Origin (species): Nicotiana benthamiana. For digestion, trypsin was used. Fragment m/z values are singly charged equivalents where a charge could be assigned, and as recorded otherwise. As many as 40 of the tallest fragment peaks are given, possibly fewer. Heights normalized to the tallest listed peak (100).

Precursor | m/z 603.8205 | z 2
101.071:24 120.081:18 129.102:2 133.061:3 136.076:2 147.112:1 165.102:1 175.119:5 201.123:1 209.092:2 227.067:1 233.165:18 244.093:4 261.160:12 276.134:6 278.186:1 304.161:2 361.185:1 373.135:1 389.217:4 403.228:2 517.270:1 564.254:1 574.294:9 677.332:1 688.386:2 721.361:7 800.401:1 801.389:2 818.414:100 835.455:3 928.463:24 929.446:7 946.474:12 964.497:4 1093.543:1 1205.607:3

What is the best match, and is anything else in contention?
LFQPFGNVER
Confidence: 0.90

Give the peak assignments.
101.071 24 imm. Q
120.081 18 imm. F
129.102 2 none
133.061 3 none
136.076 2 none
147.112 1 none
165.102 1 none
175.119 5 y1+
201.123 1 none
209.092 2 none
227.067 1 none
233.165 18 a2+
244.093 4 none
261.160 12 b2+
276.134 6 int(FQ)
278.186 1 none
304.161 2 y2+
361.185 1 y6++
373.135 1 none
389.217 4 b3+
403.228 2 y3+
517.270 1 y4+
564.254 1 none
574.294 9 y5+
677.332 1 none
688.386 2 none
721.361 7 y6+
800.401 1 y7-H2O+
801.389 2 y7-NH3+
818.414 100 y7+
835.455 3 none
928.463 24 y8-H2O+
929.446 7 y8-NH3+
946.474 12 y8+
964.497 4 none
1093.543 1 y9+
1205.607 3 none

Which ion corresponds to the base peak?
That peak, m/z 818.414, is y7+: the last 7 residues (PFGNVER), charge 1+.

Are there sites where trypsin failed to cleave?
Missed cleavages: none.